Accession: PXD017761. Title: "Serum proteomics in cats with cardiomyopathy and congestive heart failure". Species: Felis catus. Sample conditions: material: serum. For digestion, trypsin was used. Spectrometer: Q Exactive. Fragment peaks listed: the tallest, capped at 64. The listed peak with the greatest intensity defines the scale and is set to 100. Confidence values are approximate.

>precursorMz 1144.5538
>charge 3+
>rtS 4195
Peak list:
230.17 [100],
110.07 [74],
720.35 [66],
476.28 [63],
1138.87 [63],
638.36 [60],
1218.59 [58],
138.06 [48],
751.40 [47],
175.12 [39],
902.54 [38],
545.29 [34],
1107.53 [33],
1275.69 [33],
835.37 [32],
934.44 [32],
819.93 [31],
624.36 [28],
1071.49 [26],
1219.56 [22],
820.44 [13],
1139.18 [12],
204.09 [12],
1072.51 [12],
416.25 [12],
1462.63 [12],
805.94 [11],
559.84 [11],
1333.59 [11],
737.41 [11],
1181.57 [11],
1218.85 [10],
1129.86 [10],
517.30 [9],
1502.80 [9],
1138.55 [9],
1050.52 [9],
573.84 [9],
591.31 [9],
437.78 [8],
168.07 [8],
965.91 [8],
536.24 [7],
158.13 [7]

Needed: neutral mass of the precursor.
3430.640 Da. Working: subtract the proton mass 1.00728 from the m/z, then multiply by 3.

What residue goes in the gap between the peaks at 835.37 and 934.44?
Difference 99.07, in line with valine (V) (residue mass 99.07).

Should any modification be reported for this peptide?
Yes. What should be reported: a TMT 6/10/11-plex tag on the N-terminus and a TMT 6/10/11-plex tag on K3.

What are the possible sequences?
(+229.16)-WEK(+229.16)PFEPEHTTEEDFHVDEDTTVR (0.99)

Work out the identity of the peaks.
imm H (110.07), y1 (175.12), cleaved tag (230.17), b1 (416.25), y4 (476.28), a2 (517.30), y9++ (536.24), b2 (545.29), b5++ (573.84), y5 (591.31), b6++ (638.36), y6 (720.35), b8++ (751.40), b9++ (819.93), y7 (835.37), b3 (902.54), y8 (934.44), y16++ (965.91), y9 (1071.49), b14++ (1107.53), precursor-H2O+++ (1138.55), precursor-NH3+++ (1138.87), y10 (1218.59), b6 (1275.69), y11 (1333.59), y12 (1462.63)

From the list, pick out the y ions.
y1, y4, y5, y6, y7, y8, y9, y10, y11, y12 and y16.

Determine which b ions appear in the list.
b1, b2, b3, b5, b6, b8, b9 and b14.